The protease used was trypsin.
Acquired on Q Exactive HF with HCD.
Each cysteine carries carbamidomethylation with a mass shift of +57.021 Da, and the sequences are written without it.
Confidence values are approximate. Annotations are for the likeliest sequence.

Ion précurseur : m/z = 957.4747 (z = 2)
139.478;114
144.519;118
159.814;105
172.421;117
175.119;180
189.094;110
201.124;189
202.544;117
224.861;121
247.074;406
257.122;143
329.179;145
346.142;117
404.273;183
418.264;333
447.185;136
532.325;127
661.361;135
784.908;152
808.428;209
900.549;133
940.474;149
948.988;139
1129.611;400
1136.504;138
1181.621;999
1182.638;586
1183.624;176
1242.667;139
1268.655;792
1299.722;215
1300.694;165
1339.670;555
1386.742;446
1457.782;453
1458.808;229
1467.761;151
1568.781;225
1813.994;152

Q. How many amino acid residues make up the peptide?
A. Peptide length = 17 residues.

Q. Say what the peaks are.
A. y1 +R 175.119; y5 532.325; y6 +E 661.361; y7 +F 808.428; y10 +PYL 1181.621; y11 +S 1268.655; y13 +QA 1467.761; y14 +T 1568.781; y14 2+ 784.908; b2 +DM 247.074; b3 +V 346.142; b4 +T 447.185; internal VTQ 329.179

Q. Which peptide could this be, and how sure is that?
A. DMVTQASPYLFEATGKR
Reliability: 0.99